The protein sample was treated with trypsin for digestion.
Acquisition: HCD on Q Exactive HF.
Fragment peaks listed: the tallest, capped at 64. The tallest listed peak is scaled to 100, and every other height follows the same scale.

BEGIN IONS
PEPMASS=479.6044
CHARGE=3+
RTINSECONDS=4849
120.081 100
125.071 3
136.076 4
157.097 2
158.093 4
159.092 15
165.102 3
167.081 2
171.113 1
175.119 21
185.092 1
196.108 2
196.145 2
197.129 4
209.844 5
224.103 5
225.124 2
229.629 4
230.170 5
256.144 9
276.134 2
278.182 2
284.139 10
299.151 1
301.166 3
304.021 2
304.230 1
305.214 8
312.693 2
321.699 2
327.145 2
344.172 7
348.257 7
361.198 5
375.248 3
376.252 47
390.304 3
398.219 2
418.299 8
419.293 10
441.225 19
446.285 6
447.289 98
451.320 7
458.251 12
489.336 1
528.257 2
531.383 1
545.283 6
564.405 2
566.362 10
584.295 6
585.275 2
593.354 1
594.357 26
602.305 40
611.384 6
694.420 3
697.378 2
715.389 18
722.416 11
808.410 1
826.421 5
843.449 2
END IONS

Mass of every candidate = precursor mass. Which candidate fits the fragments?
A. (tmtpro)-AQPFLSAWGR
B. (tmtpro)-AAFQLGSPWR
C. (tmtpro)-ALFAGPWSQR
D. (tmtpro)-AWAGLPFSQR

The peptide is (tmtpro)-AAFQLGSPWR (B).

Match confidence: almost certain
Fragment matches: 175.119 y1, 361.198 y2, 458.251 y3, 229.629 y3^2, 545.283 y4, 602.305 y5, 715.389 y6, 843.449 y7, 376.252 b1, 447.289 b2, 594.357 b3, 722.416 b4, 158.093 y1-NH3, 344.172 y2-NH3, 441.225 y3-NH3, 528.257 y4-NH3, 584.295 y5-H2O, 585.275 y5-NH3, 697.378 y6-H2O, 826.421 y7-NH3, 348.257 a1, 419.293 a2, 566.362 a3, 694.420 a4, 157.097 internal-SP-CO, 167.081 internal-SP-H2O, 171.113 internal-LG, 185.092 internal-SP, 256.144 internal-PW-CO, 276.134 internal-FQ, 284.139 internal-PW, 120.081 Imm-F, 159.092 Imm-W, 305.214 intact tag